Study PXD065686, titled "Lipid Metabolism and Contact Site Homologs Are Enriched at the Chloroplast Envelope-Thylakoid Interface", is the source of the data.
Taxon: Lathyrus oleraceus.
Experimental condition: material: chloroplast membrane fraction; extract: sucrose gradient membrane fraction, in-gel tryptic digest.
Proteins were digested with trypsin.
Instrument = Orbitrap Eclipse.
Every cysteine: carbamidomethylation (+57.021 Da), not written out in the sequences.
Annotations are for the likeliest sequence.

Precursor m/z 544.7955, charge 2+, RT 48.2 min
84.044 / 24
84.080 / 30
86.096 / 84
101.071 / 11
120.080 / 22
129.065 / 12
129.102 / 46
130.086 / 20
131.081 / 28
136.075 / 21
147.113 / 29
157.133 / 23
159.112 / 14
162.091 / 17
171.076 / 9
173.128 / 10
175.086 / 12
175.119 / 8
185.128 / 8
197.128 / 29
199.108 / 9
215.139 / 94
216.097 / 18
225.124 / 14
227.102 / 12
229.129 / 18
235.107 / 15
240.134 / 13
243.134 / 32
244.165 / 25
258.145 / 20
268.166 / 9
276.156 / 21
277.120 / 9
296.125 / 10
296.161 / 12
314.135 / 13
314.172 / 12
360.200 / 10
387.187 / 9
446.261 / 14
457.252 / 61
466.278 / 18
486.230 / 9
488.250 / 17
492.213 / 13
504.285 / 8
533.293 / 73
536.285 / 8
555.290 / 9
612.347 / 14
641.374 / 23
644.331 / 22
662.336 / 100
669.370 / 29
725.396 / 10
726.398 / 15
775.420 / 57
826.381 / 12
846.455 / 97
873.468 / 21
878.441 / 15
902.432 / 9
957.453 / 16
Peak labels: [(147.113, "y1 +K"), (276.156, "y2 +E"), (446.261, "y4 +GI"), (533.293, "y5 +S"), (662.336, "y6 +E"), (775.420, "y7 +L"), (846.455, "y8 +A"), (243.134, "b2 +EL"), (314.172, "b3 +A"), (129.102, "y1-H2O"), (130.086, "y1-NH3"), (258.145, "y2-H2O"), (644.331, "y6-H2O"), (225.124, "b2-H2O"), (296.161, "b3-H2O"), (215.139, "a2"), (536.285, "p-NH3++"), (157.133, "internal LA-CO"), (185.128, "internal LA"), (387.187, "internal LESG"), (84.044, "imm E-H2O"), (84.080, "imm K-NH3"), (86.096, "imm L/I")]
Peptide: ELALESGIEK - 99%
Modifications: none | Theoretical neutral mass: 1087.5761 Da | Mass error: +0.3 ppm | Share of listed intensity explained: 57% | Neutral mass: 1087.576 Da | Residues the ladder does not order: E1-L2, G7-I8